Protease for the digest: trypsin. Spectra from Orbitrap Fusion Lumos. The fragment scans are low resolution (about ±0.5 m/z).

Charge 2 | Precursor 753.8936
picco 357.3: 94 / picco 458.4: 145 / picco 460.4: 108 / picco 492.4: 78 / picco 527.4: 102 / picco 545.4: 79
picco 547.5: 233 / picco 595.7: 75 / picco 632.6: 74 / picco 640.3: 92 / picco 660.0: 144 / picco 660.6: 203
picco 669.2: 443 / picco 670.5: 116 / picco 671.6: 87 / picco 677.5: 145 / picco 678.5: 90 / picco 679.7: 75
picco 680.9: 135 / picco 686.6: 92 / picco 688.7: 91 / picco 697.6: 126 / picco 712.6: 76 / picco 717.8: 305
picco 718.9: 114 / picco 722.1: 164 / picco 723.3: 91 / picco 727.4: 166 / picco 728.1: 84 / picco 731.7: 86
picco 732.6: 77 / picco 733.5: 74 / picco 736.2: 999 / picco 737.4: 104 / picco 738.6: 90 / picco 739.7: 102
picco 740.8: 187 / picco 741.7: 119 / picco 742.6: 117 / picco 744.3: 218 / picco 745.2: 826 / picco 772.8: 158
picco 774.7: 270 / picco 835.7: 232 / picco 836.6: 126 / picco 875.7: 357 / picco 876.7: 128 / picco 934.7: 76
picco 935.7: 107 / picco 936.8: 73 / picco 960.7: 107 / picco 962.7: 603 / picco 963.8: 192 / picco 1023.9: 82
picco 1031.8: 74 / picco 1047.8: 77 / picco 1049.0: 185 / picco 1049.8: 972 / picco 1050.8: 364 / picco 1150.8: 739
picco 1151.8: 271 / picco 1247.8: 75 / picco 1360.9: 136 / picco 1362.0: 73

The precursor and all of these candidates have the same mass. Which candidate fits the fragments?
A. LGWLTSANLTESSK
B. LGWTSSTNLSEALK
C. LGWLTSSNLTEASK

LGWTSSTNLSEALK (B). Ion types: b and y; matched: 6 for A, 19 for B and 7 for C.

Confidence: 0.99
Fragment ions: 357.3 = b_3 | 458.4 = b_4 | 460.4 = y_4 | 527.4 = b_5-H2O | 545.4 = b_5 | 547.5 = y_5 | 632.6 = b_6 | 660.6 = y_6 | 669.2 = y_12^2+ | 697.6 = y_13^2+ | 733.5 = b_7 | 745.2 = p-H2O^2+ | 774.7 = y_7 | 875.7 = y_8 | 876.7 = y_8 isotope | 960.7 = b_9 | 962.7 = y_9 | 963.8 = y_9 isotope | 1031.8 = y_10-H2O | 1047.8 = b_10 | 1049.8 = y_10 | 1050.8 = y_10 isotope | 1150.8 = y_11 | 1151.8 = y_11 isotope | 1247.8 = b_12 | 1360.9 = b_13 | 1362.0 = b_13 isotope